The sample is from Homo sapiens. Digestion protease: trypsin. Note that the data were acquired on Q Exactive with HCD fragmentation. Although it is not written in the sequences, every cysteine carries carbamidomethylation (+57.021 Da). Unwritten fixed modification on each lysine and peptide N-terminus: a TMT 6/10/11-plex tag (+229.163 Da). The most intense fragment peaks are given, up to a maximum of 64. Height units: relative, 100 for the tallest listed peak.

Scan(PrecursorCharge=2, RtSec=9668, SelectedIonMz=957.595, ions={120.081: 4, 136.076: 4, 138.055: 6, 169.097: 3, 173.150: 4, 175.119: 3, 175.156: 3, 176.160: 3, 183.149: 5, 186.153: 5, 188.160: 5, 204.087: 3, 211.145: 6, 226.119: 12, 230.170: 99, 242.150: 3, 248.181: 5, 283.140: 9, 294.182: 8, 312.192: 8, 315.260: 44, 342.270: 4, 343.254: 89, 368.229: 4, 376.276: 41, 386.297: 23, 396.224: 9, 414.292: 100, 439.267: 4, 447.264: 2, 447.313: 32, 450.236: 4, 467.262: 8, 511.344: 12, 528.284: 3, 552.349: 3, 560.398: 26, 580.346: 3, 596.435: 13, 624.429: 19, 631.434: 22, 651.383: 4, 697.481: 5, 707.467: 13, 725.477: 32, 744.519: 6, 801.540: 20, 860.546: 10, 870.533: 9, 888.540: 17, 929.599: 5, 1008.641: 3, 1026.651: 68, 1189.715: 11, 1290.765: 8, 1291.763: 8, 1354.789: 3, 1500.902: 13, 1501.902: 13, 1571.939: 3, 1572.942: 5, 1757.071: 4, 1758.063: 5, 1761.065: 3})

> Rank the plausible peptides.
{"LAPITYPQGLALAK": 0.99}

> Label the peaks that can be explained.
imm(Y) (136.076), internal-AP (169.097), internal-PI-CO (183.149), internal-PI (211.145), internal-PQ (226.119), whole tag (230.170), internal-GLA (242.150), internal-PQG (283.140), internal-PIT-H2O (294.182), internal-PIT (312.192), a1 (315.260), b1 (343.254), y1 (376.276), a2 (386.297), internal-PQGL (396.224), b2 (414.292), y2 (447.313), internal-PQGLA (467.262), b3 (511.344), y3 (560.398), internal-PQGLAL (580.346), a4 (596.435), b4 (624.429), y4 (631.434), a5 (697.481), b5-H2O (707.467), b5 (725.477), y5 (744.519), y6 (801.540), a6 (860.546), b6-H2O (870.533), b6 (888.540), y7 (929.599), y8 (1026.651), y9 (1189.715), y10 (1290.765), y10 13C (1291.763), b11 (1354.789), y12 (1500.902), y12 13C (1501.902), y13 (1571.939), y13 13C (1572.942)

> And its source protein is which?
Ras-related C3 botulinum toxin substrate 2 (RAC2, P15153), residues 134 to 147.